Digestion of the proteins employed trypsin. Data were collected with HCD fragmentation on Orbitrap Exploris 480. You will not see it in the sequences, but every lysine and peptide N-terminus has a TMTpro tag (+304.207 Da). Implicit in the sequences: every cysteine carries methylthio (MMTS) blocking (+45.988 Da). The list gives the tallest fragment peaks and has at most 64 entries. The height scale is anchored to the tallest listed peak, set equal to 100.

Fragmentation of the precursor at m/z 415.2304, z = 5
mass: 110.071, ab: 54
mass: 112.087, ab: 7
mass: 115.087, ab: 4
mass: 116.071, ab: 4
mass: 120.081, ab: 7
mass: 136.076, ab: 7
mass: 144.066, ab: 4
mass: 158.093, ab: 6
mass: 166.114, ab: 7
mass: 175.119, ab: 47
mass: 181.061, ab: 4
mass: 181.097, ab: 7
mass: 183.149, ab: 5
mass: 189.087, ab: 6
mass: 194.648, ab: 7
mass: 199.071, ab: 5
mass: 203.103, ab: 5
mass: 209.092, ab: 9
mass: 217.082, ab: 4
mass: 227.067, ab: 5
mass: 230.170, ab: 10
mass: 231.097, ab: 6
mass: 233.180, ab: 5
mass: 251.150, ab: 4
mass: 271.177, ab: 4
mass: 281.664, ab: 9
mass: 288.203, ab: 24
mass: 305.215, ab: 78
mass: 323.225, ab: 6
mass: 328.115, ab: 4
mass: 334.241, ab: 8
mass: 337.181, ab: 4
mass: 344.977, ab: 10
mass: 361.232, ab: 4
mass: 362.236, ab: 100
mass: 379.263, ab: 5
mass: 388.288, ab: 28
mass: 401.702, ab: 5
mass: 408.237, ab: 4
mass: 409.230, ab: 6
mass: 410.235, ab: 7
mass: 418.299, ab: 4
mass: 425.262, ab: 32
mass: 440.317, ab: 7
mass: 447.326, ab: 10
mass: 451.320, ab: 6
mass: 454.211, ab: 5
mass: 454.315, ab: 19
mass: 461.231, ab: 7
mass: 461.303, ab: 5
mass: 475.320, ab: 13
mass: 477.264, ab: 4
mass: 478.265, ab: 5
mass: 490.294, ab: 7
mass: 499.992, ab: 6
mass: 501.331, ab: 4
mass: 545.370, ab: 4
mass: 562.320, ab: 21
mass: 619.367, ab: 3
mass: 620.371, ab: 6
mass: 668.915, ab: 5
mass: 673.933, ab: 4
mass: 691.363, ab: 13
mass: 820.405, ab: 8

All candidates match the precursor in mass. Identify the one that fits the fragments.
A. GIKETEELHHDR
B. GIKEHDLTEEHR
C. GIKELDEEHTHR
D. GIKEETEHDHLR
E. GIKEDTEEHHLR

Option E: GIKEDTEEHHLR.

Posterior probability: 0.99
Fragment matches: 110.071 (immonium H), 112.087 (immonium R-17), 158.093 (y1-17), 175.119 (y1), 189.087 (int(DT-28)), 199.071 (int(DT-18)), 203.103 (int(TE-28)), 217.082 (int(DT)), 231.097 (int(TE)), 251.150 (int(HL)), 271.177 (y2-17), 281.664 (y4(2+)), 288.203 (y2), 305.215 (cleaved tag), 334.241 (a1), 337.181 (y5-18(2+)), 362.236 (b1), 401.702 (y6-18(2+)), 408.237 (y3-17), 425.262 (y3), 447.326 (a2), 454.315 (b3(2+)), 461.231 (y7(2+)), 475.320 (b2), 562.320 (y4), 691.363 (y5), 820.405 (y6)